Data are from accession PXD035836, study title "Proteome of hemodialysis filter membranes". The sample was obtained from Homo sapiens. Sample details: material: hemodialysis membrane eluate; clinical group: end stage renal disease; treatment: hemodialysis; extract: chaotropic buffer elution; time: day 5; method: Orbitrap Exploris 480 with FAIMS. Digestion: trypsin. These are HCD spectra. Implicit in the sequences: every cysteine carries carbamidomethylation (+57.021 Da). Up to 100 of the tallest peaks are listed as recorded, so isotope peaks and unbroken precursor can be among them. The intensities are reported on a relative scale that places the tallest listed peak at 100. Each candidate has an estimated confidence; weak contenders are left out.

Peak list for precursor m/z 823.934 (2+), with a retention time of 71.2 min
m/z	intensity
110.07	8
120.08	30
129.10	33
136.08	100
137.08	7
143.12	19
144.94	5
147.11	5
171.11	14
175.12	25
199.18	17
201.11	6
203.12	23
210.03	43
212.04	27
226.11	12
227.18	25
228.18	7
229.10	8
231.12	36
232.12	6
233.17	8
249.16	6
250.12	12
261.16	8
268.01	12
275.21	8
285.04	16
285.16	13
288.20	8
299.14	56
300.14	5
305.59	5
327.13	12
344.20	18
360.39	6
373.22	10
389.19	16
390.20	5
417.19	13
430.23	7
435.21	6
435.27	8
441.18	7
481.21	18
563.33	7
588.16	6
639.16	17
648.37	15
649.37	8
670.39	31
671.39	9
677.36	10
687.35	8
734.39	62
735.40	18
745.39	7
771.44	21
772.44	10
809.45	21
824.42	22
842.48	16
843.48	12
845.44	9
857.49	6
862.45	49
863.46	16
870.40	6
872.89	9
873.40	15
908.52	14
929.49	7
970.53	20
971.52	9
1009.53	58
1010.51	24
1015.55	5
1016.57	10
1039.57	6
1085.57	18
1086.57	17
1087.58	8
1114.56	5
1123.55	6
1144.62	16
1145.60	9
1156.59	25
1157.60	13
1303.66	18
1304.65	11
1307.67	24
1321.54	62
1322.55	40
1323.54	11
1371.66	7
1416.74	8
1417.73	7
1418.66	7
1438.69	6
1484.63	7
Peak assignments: 120.08 [imm. F] | 175.12 [y1] | 203.12 [a2] | 231.12 [b2] | 288.20 [y2] | 344.20 [b3] | 670.39 [y6] | 671.39 [y6 isotope] | 771.44 [y7] | 772.44 [y7 isotope] | 842.48 [y8] | 843.48 [y8 isotope] | 970.53 [y9] | 971.52 [y9 isotope] | 1085.57 [y10] | 1086.57 [y10 isotope] | 1087.58 [y10 2nd isotope] | 1156.59 [y11] | 1157.60 [y11 isotope] | 1303.66 [y12] | 1416.74 [y13]
Top candidate: MVLFADQATPTSPIR [near certain, 99%]
Elemental formula: C73H119N19O22S; Theoretical neutral mass: 1645.8498 Da; Cleavages seen: 10 of 14; From protein: Filamin-A (FLNA, P21333); Location: 849-863; Observed mass: 1645.853 Da; Order not shown by the fragments: M1-V2, P10-P13